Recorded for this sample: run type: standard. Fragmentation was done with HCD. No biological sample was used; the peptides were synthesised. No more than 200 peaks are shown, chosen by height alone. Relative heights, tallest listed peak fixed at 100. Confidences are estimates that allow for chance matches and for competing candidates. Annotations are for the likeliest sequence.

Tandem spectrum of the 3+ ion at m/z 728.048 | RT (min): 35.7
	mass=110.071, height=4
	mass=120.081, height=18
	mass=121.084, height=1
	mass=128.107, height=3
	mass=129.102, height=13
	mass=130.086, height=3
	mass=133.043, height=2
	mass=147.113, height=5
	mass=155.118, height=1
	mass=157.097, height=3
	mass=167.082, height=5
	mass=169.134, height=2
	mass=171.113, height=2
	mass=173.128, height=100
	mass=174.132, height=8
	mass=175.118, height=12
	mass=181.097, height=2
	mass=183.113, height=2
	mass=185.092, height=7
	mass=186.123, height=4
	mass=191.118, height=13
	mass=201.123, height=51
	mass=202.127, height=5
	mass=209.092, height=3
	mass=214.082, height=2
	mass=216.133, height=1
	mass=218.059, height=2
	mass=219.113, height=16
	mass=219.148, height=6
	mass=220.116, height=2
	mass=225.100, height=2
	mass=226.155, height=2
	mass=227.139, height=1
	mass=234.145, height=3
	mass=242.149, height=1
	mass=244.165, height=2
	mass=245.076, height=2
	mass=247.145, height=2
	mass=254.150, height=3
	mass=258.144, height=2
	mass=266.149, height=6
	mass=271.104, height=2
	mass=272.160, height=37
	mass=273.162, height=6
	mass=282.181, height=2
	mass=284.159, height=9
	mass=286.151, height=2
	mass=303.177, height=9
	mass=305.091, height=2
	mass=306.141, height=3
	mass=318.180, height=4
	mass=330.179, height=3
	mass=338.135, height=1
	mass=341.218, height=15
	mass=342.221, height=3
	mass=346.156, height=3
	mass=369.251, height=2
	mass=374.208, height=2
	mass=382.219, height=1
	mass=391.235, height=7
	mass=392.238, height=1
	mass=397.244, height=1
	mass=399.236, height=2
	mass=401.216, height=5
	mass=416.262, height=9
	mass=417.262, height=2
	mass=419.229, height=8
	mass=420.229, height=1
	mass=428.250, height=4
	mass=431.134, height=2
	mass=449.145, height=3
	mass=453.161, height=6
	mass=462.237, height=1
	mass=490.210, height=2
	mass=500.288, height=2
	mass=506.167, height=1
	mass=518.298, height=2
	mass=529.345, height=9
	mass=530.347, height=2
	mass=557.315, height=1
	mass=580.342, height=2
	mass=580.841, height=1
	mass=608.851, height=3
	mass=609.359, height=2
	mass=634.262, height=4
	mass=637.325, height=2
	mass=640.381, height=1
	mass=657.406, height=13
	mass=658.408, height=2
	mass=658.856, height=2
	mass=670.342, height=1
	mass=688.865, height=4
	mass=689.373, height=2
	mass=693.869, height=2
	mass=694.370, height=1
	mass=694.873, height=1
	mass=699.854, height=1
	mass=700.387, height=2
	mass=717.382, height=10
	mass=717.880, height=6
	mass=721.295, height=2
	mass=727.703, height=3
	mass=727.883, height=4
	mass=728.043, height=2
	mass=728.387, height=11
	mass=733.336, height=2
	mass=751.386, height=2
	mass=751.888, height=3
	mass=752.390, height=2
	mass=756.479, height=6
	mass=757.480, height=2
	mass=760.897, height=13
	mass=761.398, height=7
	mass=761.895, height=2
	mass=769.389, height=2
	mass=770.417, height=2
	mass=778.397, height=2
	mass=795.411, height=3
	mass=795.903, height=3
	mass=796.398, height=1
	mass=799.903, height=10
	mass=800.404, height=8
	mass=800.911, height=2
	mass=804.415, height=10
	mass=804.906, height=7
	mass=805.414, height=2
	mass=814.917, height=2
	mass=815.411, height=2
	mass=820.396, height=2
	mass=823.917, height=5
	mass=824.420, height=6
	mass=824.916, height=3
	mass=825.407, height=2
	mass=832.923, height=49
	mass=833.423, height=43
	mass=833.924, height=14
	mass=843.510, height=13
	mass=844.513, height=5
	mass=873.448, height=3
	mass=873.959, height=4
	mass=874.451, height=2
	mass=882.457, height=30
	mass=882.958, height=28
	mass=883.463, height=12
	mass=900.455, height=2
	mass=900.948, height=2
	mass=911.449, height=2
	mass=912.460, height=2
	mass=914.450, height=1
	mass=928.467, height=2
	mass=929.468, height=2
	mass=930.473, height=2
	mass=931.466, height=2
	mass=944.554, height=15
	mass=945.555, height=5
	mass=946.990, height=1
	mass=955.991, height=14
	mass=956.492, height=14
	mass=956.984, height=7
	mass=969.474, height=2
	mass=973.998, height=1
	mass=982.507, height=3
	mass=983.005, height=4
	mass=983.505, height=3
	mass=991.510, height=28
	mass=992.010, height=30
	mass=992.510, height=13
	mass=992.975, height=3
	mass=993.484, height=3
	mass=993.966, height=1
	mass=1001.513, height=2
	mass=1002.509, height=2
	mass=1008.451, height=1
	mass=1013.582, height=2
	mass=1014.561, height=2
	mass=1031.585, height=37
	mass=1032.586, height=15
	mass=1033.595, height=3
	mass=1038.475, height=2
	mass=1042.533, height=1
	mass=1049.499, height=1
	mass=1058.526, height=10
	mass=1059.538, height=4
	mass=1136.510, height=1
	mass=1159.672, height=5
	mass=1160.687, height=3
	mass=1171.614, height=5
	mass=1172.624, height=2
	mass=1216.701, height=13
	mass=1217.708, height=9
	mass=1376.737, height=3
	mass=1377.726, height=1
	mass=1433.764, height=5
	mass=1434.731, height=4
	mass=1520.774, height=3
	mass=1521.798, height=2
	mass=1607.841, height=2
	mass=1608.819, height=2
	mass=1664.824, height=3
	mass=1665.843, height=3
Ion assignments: 173.128 -> a2 | 201.123 -> b2 | 832.923 -> y16(2+) | 833.423 -> y16(2+) M+1 | 1031.585 -> y9 | 272.160 -> b3 | 992.010 -> y19(2+) M+1 | 882.457 -> y17(2+) | 882.958 -> y17(2+) M+1 | 991.510 -> y19(2+) | 120.081 -> F immonium | 219.113 -> int(AF) | 944.554 -> y8 | 341.218 -> int(VQL) | 1032.586 -> y9 M+1 | 955.991 -> y18(2+) | 956.492 -> y18(2+) M+1 | 833.924 -> y16(2+) M+2 | 129.102 -> int(VG-CO) | 191.118 -> int(AF-CO) | 657.406 -> y5 | 1216.701 -> y11 | 992.510 -> y19(2+) M+2 | 760.897 -> y14(2+) | 843.510 -> y7 | 883.463 -> y17(2+) M+2 | 175.118 -> y1 | 804.415 -> y15(2+) | 717.382 -> y13(2+) | 303.177 -> y2 | 1217.708 -> y11 M+1 | 416.262 -> y3 | 529.345 -> y4 | 419.229 -> b4 | 174.132 -> a2 M+1 | 761.398 -> y14(2+) M+1 | 391.235 -> a4 | 824.420 -> y16-NH3(2+) | 756.479 -> y6 | 717.880 -> y13(2+) M+1 | 219.148 -> int(FV-CO) | 273.162 -> b3 M+1 | 945.555 -> y8 M+1 | 823.917 -> y16-H2O(2+) | 844.513 -> y7 M+1 | 401.216 -> b4-H2O | 1159.672 -> y10 | 1433.764 -> y13 | 202.127 -> b2 M+1 | 688.865 -> y12(2+) | 318.180 -> int(VAF) | 186.123 -> int(GK) | 983.005 -> y19-H2O(2+) M+1 | 428.250 -> int(SVQL) | 1376.737 -> y12 | 1664.824 -> y16 | 982.507 -> y19-H2O(2+) | 254.150 -> b3-H2O | 1520.774 -> y14 | 346.156 -> int(C[Carbamidomethyl]GK) | 795.903 -> y15-NH3(2+) | 795.411 -> y15-H2O(2+) | 751.888 -> y14-H2O(2+) | 157.097 -> int(VG) | 608.851 -> y11(2+) | 873.448 -> y17-H2O(2+) | 983.505 -> y19-H2O(2+) M+2 | 824.916 -> y16-NH3(2+) M+1 | 1033.595 -> y9 M+2 | 342.221 -> int(VQL) M+1 | 244.165 -> a3 | 761.895 -> y14(2+) M+2 | 286.151 -> y2-NH3 | 689.373 -> y12(2+) M+1 | 752.390 -> y14-H2O(2+) M+1 | 1013.582 -> y9-H2O | 658.408 -> y5 M+1 | 247.145 -> int(FV) | 218.059 -> int(GC[Carbamidomethyl]) | 171.113 -> int(VA) | 580.342 -> y10(2+) | 500.288 -> b5-H2O | 133.043 -> C(cam) immonium | 399.236 -> y3-NH3 | 757.480 -> y6 M+1 | 530.347 -> y4 M+1 | 518.298 -> b5 | 305.091 -> int(SGC[Carbamidomethyl]) | 728.043 -> p(3+) | 417.262 -> y3 M+1 | 220.116 -> int(AF) M+1 | 1014.561 -> y9-NH3 | 183.113 -> b2-H2O | 420.229 -> b4 M+1 | 580.841 -> y10(2+) M+1 | 946.990 -> y18-H2O(2+) | 392.238 -> a4 M+1 | 242.149 -> int(QL) | 640.381 -> y5-NH3 | 694.370 -> y20(3+) | 121.084 -> F immonium M+1 | 796.398 -> y15-NH3(2+) M+1 | 557.315 -> b6-H2O | 216.133 -> int(KS)
Candidate: TVAFVGSSGC[Carbamidomethyl]GKSTSVQLLQR
Estimated confidence: secure, 99%
Other candidates: none found
Modified residues: carbamidomethylation on C10
Molecular formula: C92H156N28O31S
Intensity explained: 78%
Stretches of unproven order: none